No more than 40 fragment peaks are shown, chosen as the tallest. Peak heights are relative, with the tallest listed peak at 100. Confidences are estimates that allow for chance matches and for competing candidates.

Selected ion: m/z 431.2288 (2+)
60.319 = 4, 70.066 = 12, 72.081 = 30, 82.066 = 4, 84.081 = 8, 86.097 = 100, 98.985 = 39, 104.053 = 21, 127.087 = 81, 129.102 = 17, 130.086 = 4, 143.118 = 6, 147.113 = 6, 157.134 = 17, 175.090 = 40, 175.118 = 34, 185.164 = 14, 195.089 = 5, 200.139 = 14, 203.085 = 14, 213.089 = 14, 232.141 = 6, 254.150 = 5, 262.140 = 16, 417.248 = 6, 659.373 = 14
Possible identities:
1. AMELLER 0.65
Fragment assignments: y1 = 175.118, y3 = 417.248, y5 = 659.373, b2 = 203.085, a2 = 175.090, imm(L/I) = 86.097, imm(M) = 104.053

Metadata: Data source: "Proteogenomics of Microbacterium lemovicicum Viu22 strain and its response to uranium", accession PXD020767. Taxon: Microbacterium sp. LEw-1055. The peptides come from proteins digested with trypsin. The peptides were measured on Q Exactive HF.